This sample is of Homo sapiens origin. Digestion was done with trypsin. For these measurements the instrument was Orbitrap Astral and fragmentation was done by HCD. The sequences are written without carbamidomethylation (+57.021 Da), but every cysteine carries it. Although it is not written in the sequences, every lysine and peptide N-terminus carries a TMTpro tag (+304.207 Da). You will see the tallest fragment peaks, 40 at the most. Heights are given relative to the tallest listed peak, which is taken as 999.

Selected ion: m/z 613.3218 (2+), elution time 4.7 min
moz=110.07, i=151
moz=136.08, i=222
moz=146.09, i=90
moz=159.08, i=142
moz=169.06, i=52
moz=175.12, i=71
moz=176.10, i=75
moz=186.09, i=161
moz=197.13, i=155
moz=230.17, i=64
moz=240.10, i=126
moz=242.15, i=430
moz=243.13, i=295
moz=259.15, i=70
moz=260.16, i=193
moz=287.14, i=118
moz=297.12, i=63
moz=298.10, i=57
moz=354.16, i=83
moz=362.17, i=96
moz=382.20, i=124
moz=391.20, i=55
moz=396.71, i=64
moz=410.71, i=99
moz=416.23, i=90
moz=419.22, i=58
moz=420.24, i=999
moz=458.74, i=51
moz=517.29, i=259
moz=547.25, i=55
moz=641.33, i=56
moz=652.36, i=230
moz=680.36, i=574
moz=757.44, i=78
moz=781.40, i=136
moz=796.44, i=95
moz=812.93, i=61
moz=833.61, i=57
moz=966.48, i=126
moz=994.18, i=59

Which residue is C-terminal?
L/I, leucine or isoleucine.

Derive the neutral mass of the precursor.
1224.629 Da, from (m/z − 1.00728) × 2.

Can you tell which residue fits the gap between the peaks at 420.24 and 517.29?
The gap amounts to 97.05; the matching residue is proline (P) at residue mass 97.05.

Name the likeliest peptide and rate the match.
  DPYTGQQI [98%]

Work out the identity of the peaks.
420.24: b1; 680.36: b3; 242.15: y2-H2O; 243.13: y2-NH3; 517.29: b2; 652.36: a3; 136.08: immonium Y; 260.16: y2; 186.09: int(GQ); 159.08: int(TG); 781.40: b4; 966.48: b6; 287.14: int(TGQ); 362.17: int(PYT); 547.25: int(PYTGQ)